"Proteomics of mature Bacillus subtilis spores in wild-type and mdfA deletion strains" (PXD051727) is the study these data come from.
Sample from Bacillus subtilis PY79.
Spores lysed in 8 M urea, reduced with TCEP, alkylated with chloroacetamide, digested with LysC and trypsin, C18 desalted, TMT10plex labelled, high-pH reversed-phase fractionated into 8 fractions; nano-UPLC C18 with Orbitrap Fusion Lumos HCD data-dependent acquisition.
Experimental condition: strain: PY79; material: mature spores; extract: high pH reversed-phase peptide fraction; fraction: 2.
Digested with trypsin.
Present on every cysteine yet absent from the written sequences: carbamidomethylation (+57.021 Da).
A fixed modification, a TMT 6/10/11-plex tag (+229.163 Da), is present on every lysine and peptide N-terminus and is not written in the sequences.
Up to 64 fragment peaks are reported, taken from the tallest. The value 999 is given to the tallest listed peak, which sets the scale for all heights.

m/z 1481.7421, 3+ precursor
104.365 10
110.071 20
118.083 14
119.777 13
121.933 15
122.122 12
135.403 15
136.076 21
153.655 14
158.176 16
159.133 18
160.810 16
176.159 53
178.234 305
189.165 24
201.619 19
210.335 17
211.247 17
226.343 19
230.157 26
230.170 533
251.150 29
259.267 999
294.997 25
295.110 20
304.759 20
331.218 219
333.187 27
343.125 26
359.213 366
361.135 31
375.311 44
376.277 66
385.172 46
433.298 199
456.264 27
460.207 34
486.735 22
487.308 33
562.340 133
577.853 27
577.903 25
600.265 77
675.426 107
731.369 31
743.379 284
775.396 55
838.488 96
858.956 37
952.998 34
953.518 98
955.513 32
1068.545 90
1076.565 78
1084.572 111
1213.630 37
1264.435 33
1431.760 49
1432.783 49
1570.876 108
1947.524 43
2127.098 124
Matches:
1. EPTADLLDEKPQQSDETELGISYDEIDDYLEGK (strong, 90%)
Mods: only the fixed ones | Elemental formula: C185[13C]12H307N40[15N]3O72 | Monoisotopic mass: 4442.1997 Da | Error: +1.1 ppm | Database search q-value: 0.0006 | From protein: NH(3)-dependent NAD(+) synthetase (nadE, P08164) | Residues: 207-239 | Protein's organism: Bacillus subtilis | Precursor neutral mass: 4442.204 Da
Matched peaks:
104.365 10 none
110.071 20 none
118.083 14 none
119.777 13 none
121.933 15 none
122.122 12 none
135.403 15 none
136.076 21 immonium Y
153.655 14 none
158.176 16 none
159.133 18 none
160.810 16 none
176.159 53 none
178.234 305 none
189.165 24 none
201.619 19 none
210.335 17 none
211.247 17 none
226.343 19 none
230.157 26 none
230.170 533 whole tag
251.150 29 none
259.267 999 none
294.997 25 none
295.110 20 none
304.759 20 none
331.218 219 a1
333.187 27 none
343.125 26 none
359.213 366 b1
361.135 31 none
375.311 44 none
376.277 66 y1
385.172 46 internal-PTAD
433.298 199 y2
456.264 27 b2
460.207 34 none
486.735 22 none
487.308 33 none
562.340 133 y3
577.853 27 none
577.903 25 none
600.265 77 none
675.426 107 y4
731.369 31 none
743.379 284 b5
775.396 55 none
838.488 96 y5
858.956 37 none
952.998 34 none
953.518 98 y6
955.513 32 none
1068.545 90 y7
1076.565 78 none
1084.572 111 b8
1213.630 37 none
1264.435 33 none
1431.760 49 none
1432.783 49 none
1570.876 108 b10
1947.524 43 none
2127.098 124 none